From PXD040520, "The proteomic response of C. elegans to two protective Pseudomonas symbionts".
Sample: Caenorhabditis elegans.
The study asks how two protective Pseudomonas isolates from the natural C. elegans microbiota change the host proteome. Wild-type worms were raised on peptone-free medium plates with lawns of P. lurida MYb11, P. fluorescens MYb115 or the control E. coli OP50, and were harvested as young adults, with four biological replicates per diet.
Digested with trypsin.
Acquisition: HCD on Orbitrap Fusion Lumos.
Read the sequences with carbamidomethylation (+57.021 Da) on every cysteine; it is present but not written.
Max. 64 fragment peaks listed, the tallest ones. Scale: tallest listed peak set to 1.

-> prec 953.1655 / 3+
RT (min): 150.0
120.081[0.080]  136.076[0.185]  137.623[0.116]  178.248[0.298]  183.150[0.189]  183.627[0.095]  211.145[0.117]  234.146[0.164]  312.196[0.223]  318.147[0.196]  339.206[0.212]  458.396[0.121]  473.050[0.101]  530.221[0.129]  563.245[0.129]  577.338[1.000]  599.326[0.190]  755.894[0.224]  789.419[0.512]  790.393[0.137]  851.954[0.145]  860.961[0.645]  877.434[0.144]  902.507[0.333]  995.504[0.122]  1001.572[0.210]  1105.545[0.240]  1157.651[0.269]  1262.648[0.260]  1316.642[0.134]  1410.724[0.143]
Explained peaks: 577.338: y5, 789.419: y7 +PD, 902.507: y8 +L, 1001.572: y9 +V, 1157.651: y11 +GV, 599.326: b6, 877.434: b8 +FM, 1105.545: b10 +VE, 183.150: internal PI-CO, 211.145: internal PI, 318.147: internal PGY, 339.206: internal PIQ, 120.081: imm F, 136.076: imm Y
Proposed sequence: DKNVAAFMVEPIQGEAGVVLPDPGYLK
Probability correct: 90%
Mods: none; Theoretical neutral mass: 2856.4732 Da; Share of listed intensity explained: 55%; Bond coverage: 8 of 26; Source protein: Probable ornithine aminotransferase, mitochondrial (oatr-1, Q18040); Organism: Caenorhabditis elegans; Residues the ladder does not order: D1-A6, F7-M8, V9-E10, P11-A16, G17-V18, P21-D22, P23-K27